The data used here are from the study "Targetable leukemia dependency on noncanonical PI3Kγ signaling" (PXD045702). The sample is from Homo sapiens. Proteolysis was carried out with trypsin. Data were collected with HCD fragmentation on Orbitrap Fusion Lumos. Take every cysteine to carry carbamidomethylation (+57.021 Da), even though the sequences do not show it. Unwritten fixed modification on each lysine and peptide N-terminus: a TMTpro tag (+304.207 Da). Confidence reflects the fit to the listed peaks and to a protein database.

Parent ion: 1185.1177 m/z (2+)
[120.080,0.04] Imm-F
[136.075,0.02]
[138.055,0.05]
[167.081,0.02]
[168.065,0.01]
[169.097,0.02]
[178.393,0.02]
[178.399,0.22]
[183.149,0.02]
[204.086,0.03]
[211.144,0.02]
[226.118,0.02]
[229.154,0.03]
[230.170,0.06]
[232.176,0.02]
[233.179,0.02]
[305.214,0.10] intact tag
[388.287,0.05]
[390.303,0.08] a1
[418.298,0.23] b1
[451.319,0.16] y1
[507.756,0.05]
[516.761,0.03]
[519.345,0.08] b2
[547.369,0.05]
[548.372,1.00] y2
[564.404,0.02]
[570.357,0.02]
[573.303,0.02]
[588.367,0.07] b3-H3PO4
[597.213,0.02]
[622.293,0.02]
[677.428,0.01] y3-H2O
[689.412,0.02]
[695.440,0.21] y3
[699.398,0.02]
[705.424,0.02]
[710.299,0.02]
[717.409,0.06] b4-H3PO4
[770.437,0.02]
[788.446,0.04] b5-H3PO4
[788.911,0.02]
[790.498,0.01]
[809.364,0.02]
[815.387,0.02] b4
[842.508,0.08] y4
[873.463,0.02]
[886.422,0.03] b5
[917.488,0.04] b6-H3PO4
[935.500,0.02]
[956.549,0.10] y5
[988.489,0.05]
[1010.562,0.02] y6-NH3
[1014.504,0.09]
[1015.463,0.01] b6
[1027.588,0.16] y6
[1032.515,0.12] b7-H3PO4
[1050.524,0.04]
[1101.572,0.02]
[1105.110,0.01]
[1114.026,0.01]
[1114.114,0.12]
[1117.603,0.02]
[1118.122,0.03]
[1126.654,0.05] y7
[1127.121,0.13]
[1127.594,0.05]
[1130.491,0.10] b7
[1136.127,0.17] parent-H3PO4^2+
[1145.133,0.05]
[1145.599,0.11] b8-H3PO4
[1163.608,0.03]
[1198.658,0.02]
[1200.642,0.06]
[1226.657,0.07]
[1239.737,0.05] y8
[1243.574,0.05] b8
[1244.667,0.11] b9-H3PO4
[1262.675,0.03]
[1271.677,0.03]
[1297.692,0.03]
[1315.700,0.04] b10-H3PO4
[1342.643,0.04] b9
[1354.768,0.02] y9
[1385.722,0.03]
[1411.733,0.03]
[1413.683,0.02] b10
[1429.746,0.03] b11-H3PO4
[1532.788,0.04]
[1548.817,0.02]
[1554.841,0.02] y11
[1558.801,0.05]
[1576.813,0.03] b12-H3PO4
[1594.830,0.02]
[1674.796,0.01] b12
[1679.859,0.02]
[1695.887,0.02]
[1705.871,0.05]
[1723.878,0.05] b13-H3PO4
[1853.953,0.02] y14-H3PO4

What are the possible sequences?
ITS[Phospho]EAEDLVANFFPK, probability 99%

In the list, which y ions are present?
y1, y2, y3, y4, y5, y6, y7, y8, y9 and y11.